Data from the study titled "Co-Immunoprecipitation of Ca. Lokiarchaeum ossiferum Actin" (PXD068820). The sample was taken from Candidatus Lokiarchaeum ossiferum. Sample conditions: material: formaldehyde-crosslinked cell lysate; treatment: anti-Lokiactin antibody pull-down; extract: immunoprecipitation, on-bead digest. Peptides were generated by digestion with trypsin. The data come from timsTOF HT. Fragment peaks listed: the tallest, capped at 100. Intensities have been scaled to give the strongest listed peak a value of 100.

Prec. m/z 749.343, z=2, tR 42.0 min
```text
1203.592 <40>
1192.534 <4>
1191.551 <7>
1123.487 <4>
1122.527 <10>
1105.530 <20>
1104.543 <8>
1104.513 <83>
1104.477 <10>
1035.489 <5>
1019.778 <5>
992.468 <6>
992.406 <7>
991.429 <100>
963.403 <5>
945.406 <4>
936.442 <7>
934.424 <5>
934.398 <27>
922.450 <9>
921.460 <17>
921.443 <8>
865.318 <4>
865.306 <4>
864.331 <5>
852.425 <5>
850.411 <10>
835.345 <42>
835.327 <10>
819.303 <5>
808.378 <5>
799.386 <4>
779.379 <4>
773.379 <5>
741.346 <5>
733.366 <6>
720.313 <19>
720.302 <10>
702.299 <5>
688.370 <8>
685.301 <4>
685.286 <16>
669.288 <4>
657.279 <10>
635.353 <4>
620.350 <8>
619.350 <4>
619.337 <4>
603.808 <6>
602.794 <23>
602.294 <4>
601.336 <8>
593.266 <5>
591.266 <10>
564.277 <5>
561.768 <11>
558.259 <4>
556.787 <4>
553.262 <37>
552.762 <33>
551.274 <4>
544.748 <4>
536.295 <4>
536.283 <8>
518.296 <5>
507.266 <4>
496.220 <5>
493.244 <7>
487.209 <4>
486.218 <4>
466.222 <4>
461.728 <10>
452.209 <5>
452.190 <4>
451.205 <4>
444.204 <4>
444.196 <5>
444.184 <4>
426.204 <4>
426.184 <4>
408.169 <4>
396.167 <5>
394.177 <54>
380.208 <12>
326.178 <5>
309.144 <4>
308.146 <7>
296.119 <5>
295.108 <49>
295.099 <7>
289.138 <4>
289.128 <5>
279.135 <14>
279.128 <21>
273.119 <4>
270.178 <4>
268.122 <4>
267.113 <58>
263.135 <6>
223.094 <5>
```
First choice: MYVIGVDEFHC(cam)K - 99%
Modified residues: carbamidomethylation on C11
Chemical formula: C67H100N16O19S2
Intensity explained: 52%
Bonds covered: 9 of 11
Source protein: pyruvate synthase (NEF87_002875, A0ABY6HSU5)
Organism: Candidatus Lokiarchaeum
Stretches of unproven order: M1-Y2, C11-K12
Matched peaks:
ion	m/z
y8	991.43
y9	1104.51
a2	267.11
b3	394.18
b2	295.11
y6	835.35
y10	1203.59
y9++ 13C	553.26
y9++	552.76
y7	934.40
y5	720.31
y4	591.27
b10	1191.55
b5	564.28
y8++	496.22
y5-H2O	702.30
y3	444.20
y10++	602.29
b4	507.27
y8-H2O++	487.21